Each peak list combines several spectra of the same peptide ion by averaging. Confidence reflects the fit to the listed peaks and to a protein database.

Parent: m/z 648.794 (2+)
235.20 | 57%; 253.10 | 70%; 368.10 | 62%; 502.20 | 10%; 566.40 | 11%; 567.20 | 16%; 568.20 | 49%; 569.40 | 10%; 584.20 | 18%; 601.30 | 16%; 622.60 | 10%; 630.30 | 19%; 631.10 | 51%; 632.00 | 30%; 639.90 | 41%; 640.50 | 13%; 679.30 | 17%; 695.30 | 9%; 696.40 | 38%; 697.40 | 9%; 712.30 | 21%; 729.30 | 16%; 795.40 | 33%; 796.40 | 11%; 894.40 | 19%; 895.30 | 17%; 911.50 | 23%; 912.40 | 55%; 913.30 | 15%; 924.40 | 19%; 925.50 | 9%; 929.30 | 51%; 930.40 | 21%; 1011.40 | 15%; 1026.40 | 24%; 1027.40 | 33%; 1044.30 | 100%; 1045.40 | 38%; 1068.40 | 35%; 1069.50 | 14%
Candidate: NNGSEVQSLDPH
Confidence in the match: very high
Other contenders: none close
Modifications: none | Chemical formula: C52H81N17O22 | Monoisotopic mass: 1295.5742 Da | Intensity explained: 75% | Bond coverage: 8 of 11 | From protein: Periplasmic oligopeptide-binding protein OppA (oppA, P23843) | Position in protein: 44-55 | Taxon: Escherichia coli | Order not fixed by the main ion series: S8-L9, P11-H12
Labelled peaks: 253.10 -> y2 | 368.10 -> y3 | 502.20 -> b5 | 568.20 -> y5 | 584.20 -> b6-17 | 601.30 -> b6 | 639.90 -> precursor-18^2+ | 679.30 -> y6-17 | 696.40 -> y6 | 697.40 -> y6 iso1 | 712.30 -> b7-17 | 729.30 -> b7 | 795.40 -> y7 | 796.40 -> y7 iso1 | 912.40 -> b9-17 | 913.30 -> b9-17 iso1 | 924.40 -> y8 | 925.50 -> y8 iso1 | 929.30 -> b9 | 930.40 -> b9 iso1 | 1011.40 -> y9 | 1026.40 -> b10-18 | 1027.40 -> b10-17 | 1044.30 -> b10 | 1045.40 -> b10 iso1 | 1068.40 -> y10 | 1069.50 -> y10 iso1

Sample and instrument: Sample: Escherichia coli. Fragmented using CID. Low-resolution MS/MS; allow 0.5 m/z on fragment masses.